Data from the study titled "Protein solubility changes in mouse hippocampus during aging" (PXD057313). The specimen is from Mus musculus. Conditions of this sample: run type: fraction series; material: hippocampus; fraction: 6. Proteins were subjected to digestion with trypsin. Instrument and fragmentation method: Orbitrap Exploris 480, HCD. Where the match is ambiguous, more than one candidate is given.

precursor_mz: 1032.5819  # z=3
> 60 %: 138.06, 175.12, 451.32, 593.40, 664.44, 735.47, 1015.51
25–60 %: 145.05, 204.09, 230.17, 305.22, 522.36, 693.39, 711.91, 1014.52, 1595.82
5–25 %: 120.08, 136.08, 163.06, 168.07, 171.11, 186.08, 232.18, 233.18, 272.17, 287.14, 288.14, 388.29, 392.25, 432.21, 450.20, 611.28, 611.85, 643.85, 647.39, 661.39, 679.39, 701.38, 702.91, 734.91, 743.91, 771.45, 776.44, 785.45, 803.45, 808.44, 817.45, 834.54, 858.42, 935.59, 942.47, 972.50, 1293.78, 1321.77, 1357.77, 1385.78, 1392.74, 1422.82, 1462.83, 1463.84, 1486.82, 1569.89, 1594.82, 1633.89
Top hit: (+304.21)-SM(+15.99)K(+304.21)EEGVTFPSAGSQTVAAAAK(+304.21) - 0.90
Mods: a TMTpro tag on the N-terminus, oxidation on M2, a TMTpro tag on K3 and a TMTpro tag on K22 | Elemental formula: C116[13C]21H226N28[15N]6O43S | Calculated mass: 3094.6790 Da | Precursor mass error: +14.5 ppm | Explained intensity: 43% | Observed mass: 3094.724 Da
Annotated peaks: {"immonium F": 120.08, "tag ion": 305.22, "b1": 392.25, "y1": 451.32, "y2": 522.36, "y3": 593.40, "b6^2": 643.85, "y4": 664.44, "b7^2": 693.39, "b8-H2O^2": 734.91, "y5": 735.47, "b8^2": 743.91, "b9-H2O^2": 808.44, "b9^2": 817.45, "y6": 834.54, "y7": 935.59, "b7-CH4SO": 1321.77, "a7": 1357.77, "b7": 1385.78, "b8-CH4SO": 1422.82, "y13": 1462.83, "y13 isotope": 1463.84, "b8": 1486.82, "b9-CH4SO": 1569.89, "b9": 1633.89}